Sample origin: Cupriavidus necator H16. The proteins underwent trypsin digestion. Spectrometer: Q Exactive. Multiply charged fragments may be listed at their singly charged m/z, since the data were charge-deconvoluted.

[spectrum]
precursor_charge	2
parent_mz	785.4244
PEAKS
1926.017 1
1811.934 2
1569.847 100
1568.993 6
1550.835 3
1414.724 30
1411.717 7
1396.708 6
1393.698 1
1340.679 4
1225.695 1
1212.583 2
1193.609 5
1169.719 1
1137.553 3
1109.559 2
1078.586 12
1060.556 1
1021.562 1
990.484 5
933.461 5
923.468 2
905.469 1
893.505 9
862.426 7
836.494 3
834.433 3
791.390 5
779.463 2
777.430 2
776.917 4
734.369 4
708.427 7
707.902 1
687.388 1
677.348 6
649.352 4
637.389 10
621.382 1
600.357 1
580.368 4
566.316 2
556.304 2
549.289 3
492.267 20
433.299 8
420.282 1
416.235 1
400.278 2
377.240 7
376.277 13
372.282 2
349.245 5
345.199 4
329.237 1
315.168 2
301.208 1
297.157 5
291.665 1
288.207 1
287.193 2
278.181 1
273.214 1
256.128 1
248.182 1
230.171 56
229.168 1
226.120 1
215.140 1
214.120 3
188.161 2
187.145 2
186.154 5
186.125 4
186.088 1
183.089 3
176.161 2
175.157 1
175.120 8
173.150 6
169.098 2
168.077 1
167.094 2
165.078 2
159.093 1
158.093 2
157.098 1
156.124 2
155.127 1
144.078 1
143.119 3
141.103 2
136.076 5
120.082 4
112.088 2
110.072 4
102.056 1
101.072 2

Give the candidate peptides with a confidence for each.
[TMT6plex]-FDGQGGAAGFGK[TMT6plex]
Confidence: confident

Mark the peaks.
376.277 y1, 433.299 y2, 580.368 y3, 637.389 y4, 708.427 y5, 779.463 y6, 836.494 y7, 893.505 y8, 1021.562 y9, 1078.586 y10, 1193.609 y11, 377.240 b1, 492.267 b2, 549.289 b3, 677.348 b4, 734.369 b5, 791.390 b6, 862.426 b7, 933.461 b8, 990.484 b9, 1137.553 b10, 349.245 a1, 649.352 a4, 834.433 a7, 905.469 a8, 1109.559 a10, 776.917 precursor-NH3++, 1569.847 precursor, 186.088 GGA internal, 101.072 immonium Q, 120.082 immonium F, 230.171 intact tag